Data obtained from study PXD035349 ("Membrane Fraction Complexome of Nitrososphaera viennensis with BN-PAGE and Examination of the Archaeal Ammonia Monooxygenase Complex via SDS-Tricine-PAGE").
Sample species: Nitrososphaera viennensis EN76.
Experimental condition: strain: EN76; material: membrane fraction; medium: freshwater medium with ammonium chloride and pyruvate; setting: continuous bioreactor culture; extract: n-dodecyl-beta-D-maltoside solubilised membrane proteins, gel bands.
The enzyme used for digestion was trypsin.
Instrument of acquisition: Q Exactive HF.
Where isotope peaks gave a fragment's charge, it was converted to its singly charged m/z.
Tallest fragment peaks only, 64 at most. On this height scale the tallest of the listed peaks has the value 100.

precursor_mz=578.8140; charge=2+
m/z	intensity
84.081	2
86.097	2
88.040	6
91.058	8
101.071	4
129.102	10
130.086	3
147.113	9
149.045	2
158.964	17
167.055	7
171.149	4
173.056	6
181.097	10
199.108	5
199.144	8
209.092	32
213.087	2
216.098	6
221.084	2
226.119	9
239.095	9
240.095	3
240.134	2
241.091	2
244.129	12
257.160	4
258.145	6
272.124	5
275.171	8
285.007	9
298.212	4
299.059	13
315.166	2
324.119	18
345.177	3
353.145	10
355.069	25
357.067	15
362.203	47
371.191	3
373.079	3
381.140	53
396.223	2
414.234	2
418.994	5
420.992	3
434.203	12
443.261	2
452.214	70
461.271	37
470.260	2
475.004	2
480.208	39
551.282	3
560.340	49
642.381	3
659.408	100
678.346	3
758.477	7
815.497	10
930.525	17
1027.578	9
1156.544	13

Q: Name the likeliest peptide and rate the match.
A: EPDGVVVVSQK (99%)

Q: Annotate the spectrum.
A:
84.081 → K-17 immonium
88.040 → D immonium
101.071 → Q immonium
129.102 → y1-18
130.086 → y1-17
147.113 → y1
171.149 → int VV-28
173.056 → int DG
199.108 → a2
199.144 → int VV
209.092 → b2-18
213.087 → int PD
216.098 → int SQ
257.160 → y2-18
258.145 → y2-17
272.124 → int DGV
275.171 → y2
298.212 → int VVV
315.166 → int VSQ
324.119 → b3-18
345.177 → y3-17
362.203 → y3
371.191 → int DGVV
381.140 → b4-18
414.234 → int VVSQ
443.261 → y4-18
461.271 → y4
480.208 → b5-18
560.340 → y5
642.381 → y6-17
659.408 → y6
678.346 → b7-18
758.477 → y7
815.497 → y8
930.525 → y9
1027.578 → y10

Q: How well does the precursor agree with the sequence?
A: The error is -0.1 ppm relative to the theoretical m/z of 578.8141.